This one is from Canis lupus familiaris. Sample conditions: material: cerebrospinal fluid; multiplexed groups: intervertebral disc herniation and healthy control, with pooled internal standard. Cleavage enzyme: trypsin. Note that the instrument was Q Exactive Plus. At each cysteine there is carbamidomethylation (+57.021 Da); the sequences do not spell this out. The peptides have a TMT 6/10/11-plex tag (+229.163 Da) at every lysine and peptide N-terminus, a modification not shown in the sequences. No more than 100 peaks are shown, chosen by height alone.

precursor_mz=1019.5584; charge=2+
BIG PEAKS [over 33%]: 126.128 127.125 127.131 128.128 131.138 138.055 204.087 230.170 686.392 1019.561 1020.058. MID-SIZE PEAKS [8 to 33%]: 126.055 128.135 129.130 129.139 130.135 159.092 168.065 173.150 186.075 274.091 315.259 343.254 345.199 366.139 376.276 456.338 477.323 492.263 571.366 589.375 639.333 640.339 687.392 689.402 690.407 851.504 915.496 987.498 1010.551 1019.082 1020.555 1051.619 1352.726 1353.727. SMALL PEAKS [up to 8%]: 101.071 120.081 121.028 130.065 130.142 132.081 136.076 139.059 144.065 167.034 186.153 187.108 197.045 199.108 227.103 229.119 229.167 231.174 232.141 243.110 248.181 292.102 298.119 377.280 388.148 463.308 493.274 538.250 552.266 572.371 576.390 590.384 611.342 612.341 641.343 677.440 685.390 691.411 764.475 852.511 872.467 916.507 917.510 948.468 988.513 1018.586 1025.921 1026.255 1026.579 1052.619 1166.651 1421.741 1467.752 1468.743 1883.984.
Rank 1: LLDN[Deamidated]WDSLSSTVTK
Estimated confidence: secure
Modified residues: deamidation on N4
Molecular formula: C85[13C]8H150N18[15N]2O30
Theoretical neutral mass: 2037.1036 Da
Bond coverage: 12 of 13
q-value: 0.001
Precursor neutral mass: 2037.102 Da
Residues the ladder does not order: S7-L8
Fragment matches: tag reporter (126.128), tag reporter (127.125), tag reporter (127.131), tag reporter (128.128), tag reporter (128.135), tag reporter (129.130), tag reporter (129.139), tag reporter (130.135), tag reporter (130.142), tag reporter (131.138), W immonium (159.092), tag ion (230.170), tag ion iso1 (231.174), a1 (315.259), b1 (343.254), y1 (376.276), y1 iso1 (377.280), b2 (456.338), y2 (477.323), b3 (571.366), b3 iso1 (572.371), y3 (576.390), y4 (677.440), b4 (686.392), b4 iso1 (687.392), y5 (764.475), y6 (851.504), y6 iso1 (852.511), b5 (872.467), b6 (987.498), p-18(2+) (1010.551), p(2+) (1019.561), p(2+) iso1 (1020.058), p(2+) iso2 (1020.555), y8 (1051.619), y8 iso1 (1052.619), y9 (1166.651), y10 (1352.726), y10 iso1 (1353.727), y11 (1467.752), y11 iso1 (1468.743)